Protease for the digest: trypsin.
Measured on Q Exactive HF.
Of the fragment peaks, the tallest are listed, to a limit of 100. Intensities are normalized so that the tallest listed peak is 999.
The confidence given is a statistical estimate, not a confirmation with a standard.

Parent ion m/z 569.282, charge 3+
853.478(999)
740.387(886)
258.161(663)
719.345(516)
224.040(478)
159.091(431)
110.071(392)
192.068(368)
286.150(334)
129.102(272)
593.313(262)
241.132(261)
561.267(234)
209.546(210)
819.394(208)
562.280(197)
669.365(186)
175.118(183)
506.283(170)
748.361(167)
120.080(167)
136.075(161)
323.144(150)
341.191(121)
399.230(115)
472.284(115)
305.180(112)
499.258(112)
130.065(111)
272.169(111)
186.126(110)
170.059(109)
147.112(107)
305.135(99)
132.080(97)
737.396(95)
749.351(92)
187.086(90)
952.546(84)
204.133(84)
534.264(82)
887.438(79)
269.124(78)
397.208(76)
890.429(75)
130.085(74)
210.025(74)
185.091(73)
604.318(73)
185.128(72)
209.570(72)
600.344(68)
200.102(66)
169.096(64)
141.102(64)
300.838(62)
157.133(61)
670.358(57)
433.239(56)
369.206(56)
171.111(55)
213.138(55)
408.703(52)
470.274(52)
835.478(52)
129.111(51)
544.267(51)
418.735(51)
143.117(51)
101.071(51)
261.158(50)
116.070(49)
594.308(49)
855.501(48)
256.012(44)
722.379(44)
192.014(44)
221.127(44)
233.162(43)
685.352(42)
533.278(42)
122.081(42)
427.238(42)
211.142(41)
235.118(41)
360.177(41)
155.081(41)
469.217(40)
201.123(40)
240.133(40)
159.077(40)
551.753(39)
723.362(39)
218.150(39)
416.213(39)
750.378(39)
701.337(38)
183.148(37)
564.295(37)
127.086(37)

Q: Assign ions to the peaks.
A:
147.112: y1 +K
218.150: y2 +A
305.180: y3 +S
433.239: y4 +Q
562.280: y5 +E
748.361: y6 +W
819.394: y7 +A
890.429: y8 +A
551.753: y10++ +DP
323.144: b3 +NAH
533.278: b5 +PI
604.318: b6 +A
719.345: b7 +D
360.177: b7++
408.703: b8++ +P
887.438: b9 +A
701.337: b13++
129.102: y1-H2O
130.085: y1-NH3
201.123: y2-NH3
416.213: y4-NH3
544.267: y5-H2O
305.135: b3-H2O
240.133: int. PAA
397.208: int. PIAD
101.071: immonium Q
110.071: immonium H
159.091: immonium W

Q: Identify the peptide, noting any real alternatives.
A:
1. NAHPIADPAAWEQSAK (very high, 99%)
Probably co-isolated: WVLAVAGTHGK, charge 2, m/z 569.82; its peaks: y2 204.133, y3 341.191, b4 470.274, y5 499.258, y7 669.365